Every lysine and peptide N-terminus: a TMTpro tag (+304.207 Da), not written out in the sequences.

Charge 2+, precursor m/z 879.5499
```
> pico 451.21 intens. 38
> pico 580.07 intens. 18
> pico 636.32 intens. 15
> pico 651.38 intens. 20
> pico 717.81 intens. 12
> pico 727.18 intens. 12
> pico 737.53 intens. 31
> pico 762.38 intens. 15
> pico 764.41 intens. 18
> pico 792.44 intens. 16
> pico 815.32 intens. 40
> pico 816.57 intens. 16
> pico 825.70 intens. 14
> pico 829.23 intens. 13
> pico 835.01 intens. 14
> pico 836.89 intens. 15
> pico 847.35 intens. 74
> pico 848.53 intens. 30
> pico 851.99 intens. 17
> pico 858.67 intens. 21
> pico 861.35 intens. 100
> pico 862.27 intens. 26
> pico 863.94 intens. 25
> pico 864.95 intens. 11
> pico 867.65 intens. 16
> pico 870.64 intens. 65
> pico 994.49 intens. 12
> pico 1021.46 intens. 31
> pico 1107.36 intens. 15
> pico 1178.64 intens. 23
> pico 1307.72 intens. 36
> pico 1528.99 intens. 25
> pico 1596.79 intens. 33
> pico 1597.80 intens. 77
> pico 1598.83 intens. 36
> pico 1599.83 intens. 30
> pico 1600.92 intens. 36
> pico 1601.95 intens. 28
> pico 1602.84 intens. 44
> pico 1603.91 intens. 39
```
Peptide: KQELAEK (good, 95%)
Modifications: only the fixed ones
Calculated monoisotopic mass: 1757.0869 Da
Error: -0.9 ppm
Share of listed intensity explained: 24%
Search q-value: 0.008
Measured neutral mass: 1757.085 Da
Residues whose order the peaks leave open: Q2-E3
Ion assignments:
```
> pico 451.21 intens. 38 y1
> pico 580.07 intens. 18 n/a
> pico 636.32 intens. 15 n/a
> pico 651.38 intens. 20 y3
> pico 717.81 intens. 12 n/a
> pico 727.18 intens. 12 n/a
> pico 737.53 intens. 31 b1
> pico 762.38 intens. 15 n/a
> pico 764.41 intens. 18 y4
> pico 792.44 intens. 16 n/a
> pico 815.32 intens. 40 n/a
> pico 816.57 intens. 16 n/a
> pico 825.70 intens. 14 n/a
> pico 829.23 intens. 13 n/a
> pico 835.01 intens. 14 n/a
> pico 836.89 intens. 15 n/a
> pico 847.35 intens. 74 n/a
> pico 848.53 intens. 30 n/a
> pico 851.99 intens. 17 n/a
> pico 858.67 intens. 21 n/a
> pico 861.35 intens. 100 n/a
> pico 862.27 intens. 26 n/a
> pico 863.94 intens. 25 n/a
> pico 864.95 intens. 11 n/a
> pico 867.65 intens. 16 n/a
> pico 870.64 intens. 65 precursor-H2O++
> pico 994.49 intens. 12 b3
> pico 1021.46 intens. 31 y6
> pico 1107.36 intens. 15 n/a
> pico 1178.64 intens. 23 b5
> pico 1307.72 intens. 36 b6
> pico 1528.99 intens. 25 n/a
> pico 1596.79 intens. 33 n/a
> pico 1597.80 intens. 77 n/a
> pico 1598.83 intens. 36 n/a
> pico 1599.83 intens. 30 n/a
> pico 1600.92 intens. 36 n/a
> pico 1601.95 intens. 28 n/a
> pico 1602.84 intens. 44 n/a
> pico 1603.91 intens. 39 n/a
```

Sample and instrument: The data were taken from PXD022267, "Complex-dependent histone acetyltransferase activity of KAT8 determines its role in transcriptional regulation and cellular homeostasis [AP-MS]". Organism(s): Homo sapiens. Sample details: strain: THP-1; material: cells, anti-FLAG immunoprecipitate; treatment: anti-FLAG pull-down; mixed bait: parental, FLAG-KANSL2, FLAG-KANSL3, FLAG-KAT8. Peptides were generated by digestion with trypsin. The measurements used Orbitrap Fusion Lumos as the mass spectrometer and CID for fragmentation. The fragment scans are low resolution (about ±0.5 m/z).